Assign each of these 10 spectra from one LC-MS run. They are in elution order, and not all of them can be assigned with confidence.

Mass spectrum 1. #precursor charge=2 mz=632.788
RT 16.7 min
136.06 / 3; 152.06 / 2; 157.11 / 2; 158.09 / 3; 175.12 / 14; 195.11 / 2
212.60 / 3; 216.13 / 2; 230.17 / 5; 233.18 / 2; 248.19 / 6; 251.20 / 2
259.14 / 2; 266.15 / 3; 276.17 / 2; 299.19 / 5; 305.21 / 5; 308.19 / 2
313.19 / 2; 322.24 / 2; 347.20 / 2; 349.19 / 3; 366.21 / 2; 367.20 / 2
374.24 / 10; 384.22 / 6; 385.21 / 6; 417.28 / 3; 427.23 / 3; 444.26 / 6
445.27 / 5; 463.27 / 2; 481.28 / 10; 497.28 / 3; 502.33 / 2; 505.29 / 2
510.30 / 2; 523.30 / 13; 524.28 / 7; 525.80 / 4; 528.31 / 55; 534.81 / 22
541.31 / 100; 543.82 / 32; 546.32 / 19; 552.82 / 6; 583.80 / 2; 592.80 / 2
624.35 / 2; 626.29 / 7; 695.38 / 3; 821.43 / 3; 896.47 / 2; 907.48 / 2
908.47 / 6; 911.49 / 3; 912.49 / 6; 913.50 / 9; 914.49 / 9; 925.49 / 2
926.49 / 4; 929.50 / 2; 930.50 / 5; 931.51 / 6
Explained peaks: y1 +R = 175.12, y2 +T = 276.17, y3 +A = 347.20, y4 +P = 444.26, y5 +P = 541.31, y1-H2O = 157.11, y1-NH3 = 158.09, y2-NH3 = 259.14, y4-NH3 = 427.23, y5-H2O = 523.30, y5-NH3 = 524.28, y6-H3PO4 = 624.35, y7-H3PO4 = 695.38, b2-H3PO4 = 445.27, b3-H3PO4 = 626.29, parent-H3PO4²⁺ = 583.80, int PPA = 266.15, int PPAT = 367.20, whole tag = 305.21
Possible peptides: {"[TMTpro]-S[Phospho]AT[Phospho]PPATR": 0.99}
Molecular formula: C41[13C]7H84N12[15N]2O21P2
Calculated mass: 1263.5586 Da

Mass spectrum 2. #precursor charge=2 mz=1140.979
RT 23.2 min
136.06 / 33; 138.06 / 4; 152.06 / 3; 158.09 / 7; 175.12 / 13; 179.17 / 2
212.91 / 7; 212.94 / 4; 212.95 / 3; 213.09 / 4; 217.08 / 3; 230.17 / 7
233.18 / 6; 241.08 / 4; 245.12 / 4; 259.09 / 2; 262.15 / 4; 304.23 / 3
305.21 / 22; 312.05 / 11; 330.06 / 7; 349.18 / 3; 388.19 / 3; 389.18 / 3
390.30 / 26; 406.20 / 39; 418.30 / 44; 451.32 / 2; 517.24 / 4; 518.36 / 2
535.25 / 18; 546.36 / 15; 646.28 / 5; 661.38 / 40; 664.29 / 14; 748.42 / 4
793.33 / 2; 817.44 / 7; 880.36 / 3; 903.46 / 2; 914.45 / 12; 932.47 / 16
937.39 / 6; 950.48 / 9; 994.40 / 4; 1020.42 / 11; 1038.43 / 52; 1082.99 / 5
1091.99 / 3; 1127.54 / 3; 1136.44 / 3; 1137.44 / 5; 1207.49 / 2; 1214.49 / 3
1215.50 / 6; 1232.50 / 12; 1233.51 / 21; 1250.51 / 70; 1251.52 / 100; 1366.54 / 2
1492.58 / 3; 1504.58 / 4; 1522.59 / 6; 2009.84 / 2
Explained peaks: none made
Possible peptides: none found

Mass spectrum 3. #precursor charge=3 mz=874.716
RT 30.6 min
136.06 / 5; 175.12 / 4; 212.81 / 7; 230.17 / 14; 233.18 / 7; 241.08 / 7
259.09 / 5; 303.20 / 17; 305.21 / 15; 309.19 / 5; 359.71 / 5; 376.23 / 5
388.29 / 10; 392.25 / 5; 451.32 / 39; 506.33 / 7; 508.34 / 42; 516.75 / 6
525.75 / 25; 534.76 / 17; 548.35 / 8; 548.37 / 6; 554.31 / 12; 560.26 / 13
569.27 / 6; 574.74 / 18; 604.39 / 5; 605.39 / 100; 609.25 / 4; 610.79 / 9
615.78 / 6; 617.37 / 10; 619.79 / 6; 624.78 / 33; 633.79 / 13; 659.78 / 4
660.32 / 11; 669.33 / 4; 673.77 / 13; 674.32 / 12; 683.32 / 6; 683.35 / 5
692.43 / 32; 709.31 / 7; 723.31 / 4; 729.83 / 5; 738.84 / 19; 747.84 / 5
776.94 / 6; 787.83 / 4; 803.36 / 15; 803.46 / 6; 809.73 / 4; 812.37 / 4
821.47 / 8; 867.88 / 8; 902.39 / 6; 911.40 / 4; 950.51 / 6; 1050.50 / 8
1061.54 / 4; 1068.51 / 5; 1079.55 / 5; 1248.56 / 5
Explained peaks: y1 +K[TMTpro] = 451.32, y2 +G = 508.34, y3 +P = 605.39, y3²⁺ = 303.20, y4 +S = 692.43, y5 +E = 821.47, y6 +E = 950.51, y7 +E = 1079.55, b1 +[TMTpro]-S = 392.25, b2 +R = 548.35, b7²⁺ = 574.74, y5-H2O = 803.46, y7-H2O = 1061.54, b3-H3PO4 = 617.37, b3-H3PO4²⁺ = 309.19, b4-H3PO4²⁺ = 359.71, b7-H3PO4 = 1050.50, b7-H3PO4²⁺ = 525.75, b8-H3PO4²⁺ = 609.25, b9-H3PO4²⁺ = 673.77, b10-H3PO4²⁺ = 723.31, b11-H3PO4²⁺ = 787.83, int EE-H2O = 241.08, int EE = 259.09, whole tag = 305.21
Possible peptides: {"[TMTpro]-SRS[Phospho]TC[Carbamidomethyl]GDS[Phospho]EVEEESPGK[TMTpro]": 0.95}
Molecular formula: C87[13C]14H168N24[15N]4O46P2S
Calculated mass: 2621.1215 Da

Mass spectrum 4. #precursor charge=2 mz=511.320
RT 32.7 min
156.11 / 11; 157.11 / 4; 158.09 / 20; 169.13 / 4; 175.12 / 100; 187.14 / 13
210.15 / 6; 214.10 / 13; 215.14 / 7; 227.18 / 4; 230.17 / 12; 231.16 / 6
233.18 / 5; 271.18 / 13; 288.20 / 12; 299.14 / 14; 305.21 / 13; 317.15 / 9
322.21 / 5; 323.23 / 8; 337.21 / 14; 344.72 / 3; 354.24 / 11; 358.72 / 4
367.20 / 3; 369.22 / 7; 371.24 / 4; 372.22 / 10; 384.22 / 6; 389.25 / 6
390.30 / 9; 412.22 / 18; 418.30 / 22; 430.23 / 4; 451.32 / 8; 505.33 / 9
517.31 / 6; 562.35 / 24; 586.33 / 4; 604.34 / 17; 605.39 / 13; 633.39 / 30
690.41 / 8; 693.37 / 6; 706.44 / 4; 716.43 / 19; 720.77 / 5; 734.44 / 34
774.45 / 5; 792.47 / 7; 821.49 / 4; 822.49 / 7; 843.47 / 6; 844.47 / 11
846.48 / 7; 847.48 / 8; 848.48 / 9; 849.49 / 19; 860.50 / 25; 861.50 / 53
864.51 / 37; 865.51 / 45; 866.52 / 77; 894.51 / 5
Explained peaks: y1 +R = 175.12, y2 +I = 288.20, y3 +T = 389.25, y5 +GA = 517.31, y6 +S = 604.34, b1 +[TMTpro]-L = 418.30, b2 +S = 505.33, b3 +G = 562.35, b4 +A = 633.39, b5 +T = 734.44, y1-H2O = 157.11, y1-NH3 = 158.09, y2-NH3 = 271.18, y3-H2O = 371.24, y3-NH3 = 372.22, y6-H2O = 586.33, b5-H2O = 716.43, a1 = 390.30, a4 = 605.39, a5 = 706.44, int SGAT = 317.15, whole tag = 305.21
Possible peptides: {"[TMTpro]-LSGATIR": 0.45, "[TMTpro]-LSGATLR": 0.45}
Mass alone cannot separate the I and L versions.

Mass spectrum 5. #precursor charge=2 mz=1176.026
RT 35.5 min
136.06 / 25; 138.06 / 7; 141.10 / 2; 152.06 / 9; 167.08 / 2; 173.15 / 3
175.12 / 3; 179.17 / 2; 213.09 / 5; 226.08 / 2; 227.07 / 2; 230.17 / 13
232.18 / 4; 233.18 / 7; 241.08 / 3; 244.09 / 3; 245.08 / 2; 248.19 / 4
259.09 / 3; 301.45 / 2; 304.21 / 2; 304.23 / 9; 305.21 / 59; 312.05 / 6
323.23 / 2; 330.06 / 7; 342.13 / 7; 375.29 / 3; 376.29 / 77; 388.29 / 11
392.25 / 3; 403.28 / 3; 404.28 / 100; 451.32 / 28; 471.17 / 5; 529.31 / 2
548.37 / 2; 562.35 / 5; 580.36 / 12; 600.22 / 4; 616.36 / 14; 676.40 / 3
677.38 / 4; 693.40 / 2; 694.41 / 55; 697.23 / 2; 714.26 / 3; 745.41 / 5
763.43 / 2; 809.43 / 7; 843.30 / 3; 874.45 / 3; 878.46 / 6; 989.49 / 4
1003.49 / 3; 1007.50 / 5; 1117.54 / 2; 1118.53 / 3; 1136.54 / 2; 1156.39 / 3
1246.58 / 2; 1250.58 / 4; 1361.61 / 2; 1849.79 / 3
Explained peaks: none made
Possible peptides: none found

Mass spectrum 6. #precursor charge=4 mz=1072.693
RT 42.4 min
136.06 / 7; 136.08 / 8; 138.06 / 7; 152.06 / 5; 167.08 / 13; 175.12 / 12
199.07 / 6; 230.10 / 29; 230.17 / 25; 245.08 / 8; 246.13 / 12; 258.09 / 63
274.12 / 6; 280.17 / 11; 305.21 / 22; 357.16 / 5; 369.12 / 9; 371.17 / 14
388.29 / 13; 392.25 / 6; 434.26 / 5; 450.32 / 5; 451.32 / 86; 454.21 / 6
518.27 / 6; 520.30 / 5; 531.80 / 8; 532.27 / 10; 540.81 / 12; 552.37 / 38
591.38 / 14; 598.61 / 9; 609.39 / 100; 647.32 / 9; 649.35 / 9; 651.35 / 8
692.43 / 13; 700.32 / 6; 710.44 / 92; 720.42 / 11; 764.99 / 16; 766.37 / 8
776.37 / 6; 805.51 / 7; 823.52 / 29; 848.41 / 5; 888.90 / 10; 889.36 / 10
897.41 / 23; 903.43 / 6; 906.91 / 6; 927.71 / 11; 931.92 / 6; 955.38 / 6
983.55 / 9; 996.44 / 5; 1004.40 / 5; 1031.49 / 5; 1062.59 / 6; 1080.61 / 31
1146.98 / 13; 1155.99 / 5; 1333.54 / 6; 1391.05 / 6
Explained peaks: none made
Possible peptides: none found

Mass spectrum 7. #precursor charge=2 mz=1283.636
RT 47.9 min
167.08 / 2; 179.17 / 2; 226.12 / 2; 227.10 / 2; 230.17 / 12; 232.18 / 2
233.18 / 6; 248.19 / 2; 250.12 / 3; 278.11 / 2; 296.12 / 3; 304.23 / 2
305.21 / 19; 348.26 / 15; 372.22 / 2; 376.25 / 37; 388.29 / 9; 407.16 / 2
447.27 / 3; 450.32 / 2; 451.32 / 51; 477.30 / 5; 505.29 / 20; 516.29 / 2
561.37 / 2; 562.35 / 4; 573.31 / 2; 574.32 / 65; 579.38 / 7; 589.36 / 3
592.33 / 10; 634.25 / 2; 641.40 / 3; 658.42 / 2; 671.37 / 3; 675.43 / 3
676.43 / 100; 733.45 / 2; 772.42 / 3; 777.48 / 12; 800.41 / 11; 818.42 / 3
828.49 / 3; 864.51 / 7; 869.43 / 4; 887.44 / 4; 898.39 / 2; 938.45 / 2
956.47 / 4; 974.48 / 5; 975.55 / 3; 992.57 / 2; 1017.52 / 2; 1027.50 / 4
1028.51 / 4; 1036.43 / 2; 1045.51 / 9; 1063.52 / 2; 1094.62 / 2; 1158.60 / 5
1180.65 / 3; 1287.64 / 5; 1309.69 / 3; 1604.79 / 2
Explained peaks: none made
Possible peptides: no reliable match

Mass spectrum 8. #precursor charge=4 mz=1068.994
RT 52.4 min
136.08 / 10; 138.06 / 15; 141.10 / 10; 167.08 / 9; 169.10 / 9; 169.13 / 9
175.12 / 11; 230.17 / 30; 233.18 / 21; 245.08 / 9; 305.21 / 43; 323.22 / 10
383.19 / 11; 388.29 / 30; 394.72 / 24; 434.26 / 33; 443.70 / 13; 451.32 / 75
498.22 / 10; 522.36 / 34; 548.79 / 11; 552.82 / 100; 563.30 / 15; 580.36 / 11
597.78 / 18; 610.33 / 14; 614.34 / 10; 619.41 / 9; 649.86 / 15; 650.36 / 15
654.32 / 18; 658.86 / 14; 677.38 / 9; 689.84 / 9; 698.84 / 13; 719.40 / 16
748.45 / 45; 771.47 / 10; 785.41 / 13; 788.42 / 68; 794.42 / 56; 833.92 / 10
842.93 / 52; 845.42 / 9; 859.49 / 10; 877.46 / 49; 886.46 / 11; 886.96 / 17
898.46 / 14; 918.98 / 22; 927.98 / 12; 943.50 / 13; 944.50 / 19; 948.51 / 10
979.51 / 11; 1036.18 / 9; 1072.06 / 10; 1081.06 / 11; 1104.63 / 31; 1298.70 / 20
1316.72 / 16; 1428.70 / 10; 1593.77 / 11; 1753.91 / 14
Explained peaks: none made
Possible peptides: unassigned

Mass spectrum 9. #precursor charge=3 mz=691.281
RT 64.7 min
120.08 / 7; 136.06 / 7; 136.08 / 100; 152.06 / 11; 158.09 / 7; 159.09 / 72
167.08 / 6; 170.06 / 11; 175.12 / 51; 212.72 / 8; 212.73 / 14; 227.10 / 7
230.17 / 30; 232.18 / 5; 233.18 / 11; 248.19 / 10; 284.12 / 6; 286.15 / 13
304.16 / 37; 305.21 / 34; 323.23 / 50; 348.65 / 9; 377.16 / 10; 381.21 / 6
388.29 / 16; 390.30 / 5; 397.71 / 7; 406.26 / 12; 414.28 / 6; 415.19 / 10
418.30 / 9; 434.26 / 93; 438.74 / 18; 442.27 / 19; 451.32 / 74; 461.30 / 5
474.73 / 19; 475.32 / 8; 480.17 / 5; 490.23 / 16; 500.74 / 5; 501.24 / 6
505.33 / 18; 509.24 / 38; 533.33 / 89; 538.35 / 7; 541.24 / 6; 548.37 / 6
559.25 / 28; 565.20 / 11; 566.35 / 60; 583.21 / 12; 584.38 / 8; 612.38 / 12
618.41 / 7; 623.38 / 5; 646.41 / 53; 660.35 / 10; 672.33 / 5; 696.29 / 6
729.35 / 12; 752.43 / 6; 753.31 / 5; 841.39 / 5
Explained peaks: none made
Possible peptides: unidentified

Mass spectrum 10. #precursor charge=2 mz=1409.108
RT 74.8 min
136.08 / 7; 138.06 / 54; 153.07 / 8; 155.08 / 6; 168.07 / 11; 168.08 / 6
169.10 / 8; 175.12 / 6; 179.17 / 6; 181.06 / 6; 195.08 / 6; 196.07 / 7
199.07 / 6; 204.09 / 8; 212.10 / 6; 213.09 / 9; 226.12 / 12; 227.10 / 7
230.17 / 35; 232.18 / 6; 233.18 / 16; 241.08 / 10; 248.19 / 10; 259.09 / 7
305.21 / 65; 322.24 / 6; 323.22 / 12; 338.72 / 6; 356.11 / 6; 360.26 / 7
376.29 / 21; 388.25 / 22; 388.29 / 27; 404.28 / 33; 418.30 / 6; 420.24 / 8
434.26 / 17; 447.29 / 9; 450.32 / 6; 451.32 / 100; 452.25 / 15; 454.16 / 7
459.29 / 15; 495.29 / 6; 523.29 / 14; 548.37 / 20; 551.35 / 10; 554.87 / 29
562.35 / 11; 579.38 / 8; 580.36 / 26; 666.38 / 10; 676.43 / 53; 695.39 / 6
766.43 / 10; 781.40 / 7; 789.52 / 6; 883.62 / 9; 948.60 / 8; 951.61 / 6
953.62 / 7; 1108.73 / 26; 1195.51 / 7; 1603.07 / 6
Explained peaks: y1 +K[TMTpro] = 451.32, y2 +E = 580.36, y3 +D = 695.39, y4 +A = 766.43, b1 +[TMTpro]-V = 404.28, b2 +F = 551.35, b3 +D = 666.38, b4 +D = 781.40, y2-H2O = 562.35, b8-H3PO4 = 1195.51, a1 = 376.29, whole tag = 305.21
Possible peptides: {"[TMTpro]-VFDDDS[Phospho]DDIEEEEEADEK[TMTpro]": 0.95}
Molecular formula: C102[13C]14H176N21[15N]4O53P
Calculated mass: 2816.1934 Da

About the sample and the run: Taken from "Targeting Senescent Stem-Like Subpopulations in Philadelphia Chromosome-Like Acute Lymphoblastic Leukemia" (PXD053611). Sample species: Mus musculus. Protein digestion was performed with trypsin. How were the spectra acquired? On Q Exactive HF, using HCD.